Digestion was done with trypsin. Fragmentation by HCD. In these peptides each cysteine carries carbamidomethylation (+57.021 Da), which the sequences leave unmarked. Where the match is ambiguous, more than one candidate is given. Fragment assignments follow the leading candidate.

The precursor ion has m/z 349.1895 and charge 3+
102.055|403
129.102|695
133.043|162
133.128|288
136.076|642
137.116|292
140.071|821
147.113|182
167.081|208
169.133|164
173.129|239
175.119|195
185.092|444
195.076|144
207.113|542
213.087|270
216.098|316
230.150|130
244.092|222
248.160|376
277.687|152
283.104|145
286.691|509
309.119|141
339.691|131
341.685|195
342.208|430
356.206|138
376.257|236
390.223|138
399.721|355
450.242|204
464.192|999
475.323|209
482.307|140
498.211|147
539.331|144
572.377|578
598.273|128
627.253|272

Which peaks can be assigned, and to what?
{"147.113": "y(1)+", "248.160": "y(2)+", "376.257": "y(3)+", "475.323": "y(4)+", "572.377": "y(5)+", "286.691": "y(5)++", "129.102": "y(1)-H2O+", "230.150": "y(2)-H2O+", "277.687": "y(5)-H2O++", "342.208": "y(6)-H2O++", "399.721": "y(7)-NH3++", "450.242": "y(8)-NH3++", "213.087": "b(2)-H2O+", "102.055": "a(1)+"}

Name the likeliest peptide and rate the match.
ETNEPVKTK - almost certain, 99%

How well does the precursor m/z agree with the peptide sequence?
The deviation from the calculated m/z of 349.1890 is +1.5 ppm.